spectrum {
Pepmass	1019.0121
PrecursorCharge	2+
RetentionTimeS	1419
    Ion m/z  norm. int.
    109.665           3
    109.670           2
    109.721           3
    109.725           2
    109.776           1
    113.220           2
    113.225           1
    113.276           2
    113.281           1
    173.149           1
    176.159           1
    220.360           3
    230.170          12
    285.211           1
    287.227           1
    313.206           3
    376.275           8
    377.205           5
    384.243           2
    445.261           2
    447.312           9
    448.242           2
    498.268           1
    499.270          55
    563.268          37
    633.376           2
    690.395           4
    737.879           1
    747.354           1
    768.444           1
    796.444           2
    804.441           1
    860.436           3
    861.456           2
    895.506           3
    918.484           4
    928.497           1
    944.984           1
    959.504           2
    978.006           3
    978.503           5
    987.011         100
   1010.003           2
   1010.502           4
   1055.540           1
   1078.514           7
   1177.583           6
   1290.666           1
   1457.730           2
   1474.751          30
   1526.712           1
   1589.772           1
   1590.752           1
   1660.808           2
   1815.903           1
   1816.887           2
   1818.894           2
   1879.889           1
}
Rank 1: [TMT6plex]-M[Oxidation]ADPSIVC[Carbamidomethyl]GGNGGEAK[TMT6plex]
Estimated confidence: high, 99%
Formula: C78[13C]8H143N21[15N]2O29S2 | Precursor mass error: +1.2 ppm | Matched intensity: 86% | Bonds covered: 13 of 15 | Protein's organism: Oceanidesulfovibrio marinus | Neutral mass: 2036.010 Da
Ion assignments: 230.170 whole tag; 376.275 y1; 377.205 b1; 384.243 b2-CH4SO; 447.312 y2; 448.242 b2; 499.270 b3-CH4SO; 563.268 b3; 633.376 y4; 690.395 y5; 737.879 y13++; 747.354 b5; 796.444 b6-CH4SO; 804.441 y6; 860.436 b6; 861.456 y7; 895.506 b7-CH4SO; 918.484 y8; 959.504 b7; 987.011 p-CH4SO++; 1010.003 p-H2O++; 1010.502 p-NH3++; 1055.540 b8-CH4SO; 1078.514 y9; 1177.583 y10; 1290.666 y11; 1457.730 y13-NH3; 1474.751 y13; 1526.712 b14-CH4SO; 1589.772 y14; 1660.808 y15

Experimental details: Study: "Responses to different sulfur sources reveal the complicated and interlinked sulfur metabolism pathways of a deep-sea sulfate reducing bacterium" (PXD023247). Sample origin: Oceanidesulfovibrio marinus. Sample conditions: run type: fraction series; strain: CS1; material: cells. Peptides were generated by digestion with trypsin. These are HCD spectra acquired on Q Exactive Plus.